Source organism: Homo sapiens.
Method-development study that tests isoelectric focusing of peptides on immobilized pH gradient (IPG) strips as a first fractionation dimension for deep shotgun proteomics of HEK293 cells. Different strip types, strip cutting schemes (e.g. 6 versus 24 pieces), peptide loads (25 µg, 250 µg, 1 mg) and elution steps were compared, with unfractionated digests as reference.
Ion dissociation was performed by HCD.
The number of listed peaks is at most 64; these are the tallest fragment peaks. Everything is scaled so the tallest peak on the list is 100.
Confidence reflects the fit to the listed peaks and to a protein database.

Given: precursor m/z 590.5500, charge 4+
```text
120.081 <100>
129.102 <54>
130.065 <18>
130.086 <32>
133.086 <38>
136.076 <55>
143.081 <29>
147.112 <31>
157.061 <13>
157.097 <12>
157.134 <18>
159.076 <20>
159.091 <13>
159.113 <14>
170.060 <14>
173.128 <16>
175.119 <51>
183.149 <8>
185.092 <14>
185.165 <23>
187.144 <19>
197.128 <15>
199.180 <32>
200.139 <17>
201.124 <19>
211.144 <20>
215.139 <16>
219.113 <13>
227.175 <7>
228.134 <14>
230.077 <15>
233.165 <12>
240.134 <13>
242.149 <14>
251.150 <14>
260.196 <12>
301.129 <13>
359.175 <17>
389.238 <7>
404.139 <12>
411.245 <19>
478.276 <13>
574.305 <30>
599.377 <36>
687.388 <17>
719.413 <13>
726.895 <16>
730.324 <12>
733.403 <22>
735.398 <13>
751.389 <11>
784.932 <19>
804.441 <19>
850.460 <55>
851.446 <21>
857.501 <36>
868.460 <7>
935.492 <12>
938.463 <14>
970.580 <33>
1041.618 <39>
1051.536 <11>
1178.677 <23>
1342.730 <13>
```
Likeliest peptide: AASSDN[+0.9840]IMVQYHALGLLYHVR - 95%
Elemental formula: C105H163N29O31S
Monoisotopic mass: 2358.1791 Da
Precursor mass error: -3.5 ppm
Matched intensity: 34%
Cleavages seen: 12 of 20
Protein match: Coatomer subunit gamma-1 (COPG1, Q9Y678)
Protein positions: 184-204
Order not fixed by the main ion series: S3-I7, Q10-Y11, G15-L16, H19-V20
Fragment matches: 175.119 y1+ | 411.245 y3+ | 574.305 y4+ | 687.388 y5+ | 857.501 y7+ | 970.580 y8+ | 1041.618 y9+ | 1178.677 y10+ | 735.398 y12++ | 784.932 y13++ | 850.460 y14++ | 143.081 b2+ | 726.895 y12-NH3++ | 242.149 int(ALG) | 359.175 int(MVQ) | 136.076 immonium Y